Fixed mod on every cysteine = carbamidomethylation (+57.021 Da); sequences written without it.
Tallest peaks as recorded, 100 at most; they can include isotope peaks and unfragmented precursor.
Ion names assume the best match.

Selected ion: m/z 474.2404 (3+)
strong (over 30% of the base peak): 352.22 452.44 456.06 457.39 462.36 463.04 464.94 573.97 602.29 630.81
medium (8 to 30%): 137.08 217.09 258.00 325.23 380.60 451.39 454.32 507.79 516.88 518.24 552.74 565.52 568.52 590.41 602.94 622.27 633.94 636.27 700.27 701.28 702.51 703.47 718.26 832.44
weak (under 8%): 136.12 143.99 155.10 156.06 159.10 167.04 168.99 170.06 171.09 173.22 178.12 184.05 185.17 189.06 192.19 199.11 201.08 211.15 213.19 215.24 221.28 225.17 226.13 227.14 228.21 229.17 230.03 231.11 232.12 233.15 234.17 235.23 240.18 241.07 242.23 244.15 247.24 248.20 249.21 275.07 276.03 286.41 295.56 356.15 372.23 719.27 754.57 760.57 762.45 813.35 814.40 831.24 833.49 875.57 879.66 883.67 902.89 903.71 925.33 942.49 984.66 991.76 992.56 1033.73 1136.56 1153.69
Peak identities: 155.10 (y1) | 325.23 (y3) | 454.32 (y4) | 590.41 (y5) | 352.22 (y6²⁺) | 832.44 (y7) | 903.71 (y8) | 452.44 (y8²⁺) | 516.88 (y9²⁺) | 573.97 (y10²⁺) | 630.81 (y11²⁺) | 275.07 (b2) | 518.24 (b4) | 718.26 (b6) | 831.24 (b7) | 1153.69 (b10) | 633.94 (b11²⁺) | 137.08 (y1-H2O) | 507.79 (y9-H2O²⁺) | 258.00 (b2-NH3) | 372.23 (b3-NH3) | 700.27 (b6-H2O) | 701.28 (b6-NH3) | 813.35 (b7-H2O) | 568.52 (b10-H2O²⁺) | 247.24 (a2) | 719.27 (b6+i) | 833.49 (y7+i)
Sequences that fit:
  CNNEAELK[+8.0142]EGIK[+8.0142]	near certain
Chemical formula: C45[13C]12H97N13[15N]4O22S
Intensity explained: 47%
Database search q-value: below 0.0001
From protein: D-alanine--D-alanine ligase (ddl, A6QIS7)
Taxon: Staphylococcus aureus
Precursor neutral mass: 1419.699 Da
Order not shown by the fragments: none

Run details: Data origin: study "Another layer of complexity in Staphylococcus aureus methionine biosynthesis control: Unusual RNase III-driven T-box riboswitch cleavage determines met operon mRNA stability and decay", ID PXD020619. Taxon: Staphylococcus aureus subsp. aureus str. Newman. Sample conditions: strain: Newman; material: cells; medium: chemically defined medium without methionine; treatment: methionine addition after methionine deprivation; dose: 10 mM methionine. The digestion used trypsin. Fragment m/z values are accurate only to about 0.5.